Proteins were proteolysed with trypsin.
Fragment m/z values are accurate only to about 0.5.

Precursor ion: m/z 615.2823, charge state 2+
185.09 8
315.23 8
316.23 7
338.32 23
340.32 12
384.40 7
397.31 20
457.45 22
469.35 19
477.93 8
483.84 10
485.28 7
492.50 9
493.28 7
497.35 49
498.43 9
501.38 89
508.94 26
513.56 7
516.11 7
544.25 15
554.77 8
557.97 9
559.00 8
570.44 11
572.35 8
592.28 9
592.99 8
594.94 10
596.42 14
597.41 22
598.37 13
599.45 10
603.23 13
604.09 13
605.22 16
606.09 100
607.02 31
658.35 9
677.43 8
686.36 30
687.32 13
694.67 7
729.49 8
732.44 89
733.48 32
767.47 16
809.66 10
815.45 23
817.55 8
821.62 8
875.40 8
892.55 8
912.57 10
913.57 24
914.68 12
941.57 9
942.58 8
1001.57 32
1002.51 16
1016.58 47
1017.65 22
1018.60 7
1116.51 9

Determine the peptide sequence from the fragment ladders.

At charge 2+, a precursor m/z of 615.2823 gives a neutral mass of 1228.550 Da.

y series, read from the C-terminus, starting from water plus a proton (19.018):
y2 338.32: +319.30 = a gap that fits R + Y (order open)
y3 501.38: +163.06 = Y
y4 572.35: +70.97 = A
y5 686.36: +114.01 = N
y6 815.45: +129.09 = E
y7 1001.57: +186.12 = W
y8 1116.51: +114.94 = D
From the final y ion to the full peptide (MH+): 113.05 = L/I

b series, read from the N-terminus, starting from a proton (1.007):
b? 544.25: +543.24 = a stretch of undetermined residues
b? 658.35: +114.10 = N
b? 729.49: +71.14 = A
b? 892.55: +163.06 = Y
(MH+ - H2O) less the final b ion: 319.00 = a gap that fits R + Y (order open)

Together the steps give LDWENAY{319.30}, with each open stretch written as its mass. L is written for L/I.

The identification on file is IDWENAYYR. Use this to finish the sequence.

- YR: calculated 319.164, observed 319.30
Peptide mass: 1228.551 Da (calculated).

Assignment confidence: high
Peak annotations:
338.32 y(2)
501.38 y(3)
572.35 y(4)
686.36 y(5)
815.45 y(6)
1001.57 y(7)
1116.51 y(8)
544.25 b(4)
658.35 b(5)
729.49 b(6)
892.55 b(7)
397.31 b(3)-H2O
875.40 b(7)-NH3
606.09 precursor-H2O++
687.32 y(5) isotope
1002.51 y(7) isotope